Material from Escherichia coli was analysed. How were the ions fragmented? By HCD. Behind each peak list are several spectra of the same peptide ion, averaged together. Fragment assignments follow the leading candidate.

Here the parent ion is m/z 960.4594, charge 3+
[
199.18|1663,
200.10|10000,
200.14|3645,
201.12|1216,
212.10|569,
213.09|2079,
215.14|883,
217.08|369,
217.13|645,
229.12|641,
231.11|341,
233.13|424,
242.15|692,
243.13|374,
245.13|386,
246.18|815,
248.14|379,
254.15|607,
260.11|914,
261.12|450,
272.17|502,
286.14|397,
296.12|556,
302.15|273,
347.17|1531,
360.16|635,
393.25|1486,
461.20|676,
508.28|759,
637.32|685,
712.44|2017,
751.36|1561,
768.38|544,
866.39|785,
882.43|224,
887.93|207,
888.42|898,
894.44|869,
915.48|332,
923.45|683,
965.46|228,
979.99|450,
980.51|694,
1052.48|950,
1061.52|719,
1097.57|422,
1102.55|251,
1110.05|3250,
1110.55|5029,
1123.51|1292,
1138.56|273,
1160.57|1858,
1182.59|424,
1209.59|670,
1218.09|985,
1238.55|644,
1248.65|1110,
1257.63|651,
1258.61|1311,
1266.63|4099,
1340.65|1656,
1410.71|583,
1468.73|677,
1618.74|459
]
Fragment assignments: 200.10 -> b2; 201.12 -> internal IN[+0.9840]-28; 213.09 -> internal PD; 217.08 -> internal DT; 217.13 -> internal FP-28; 229.12 -> internal IN[+0.9840]; 233.13 -> internal PY-28; 245.13 -> internal FP; 246.18 -> y2; 261.12 -> internal PY; 347.17 -> b3; 360.16 -> internal FPD; 393.25 -> y3; 461.20 -> internal FPDT; 508.28 -> y4; 637.32 -> y5; 751.36 -> y6; 866.39 -> y7; 888.42 -> y15^2+; 1052.48 -> y8; 1110.55 -> y19^2+; 1123.51 -> y9; 1209.59 -> y21-18^2+; 1238.55 -> y10; 1258.61 -> y22-17^2+; 1340.65 -> y23^2+
First choice: AQFPDTPYIARPGNIN[+0.9840]AWDNEDFVK [probable]; alternatively AQFPDTPYIARPGN[+0.9840]INAWDNEDFVK [outside chance]
Modifications: deamidation on N16; Formula: C131H187N33O41; Monoisotopic mass: 2878.3562 Da; Protein: Probable hydrolase YcaC (ycaC, P21367); Taxon: Escherichia coli; Order taken from the database: A1-Q2, P4-T6, P7-A10, R11-I15, V24-K25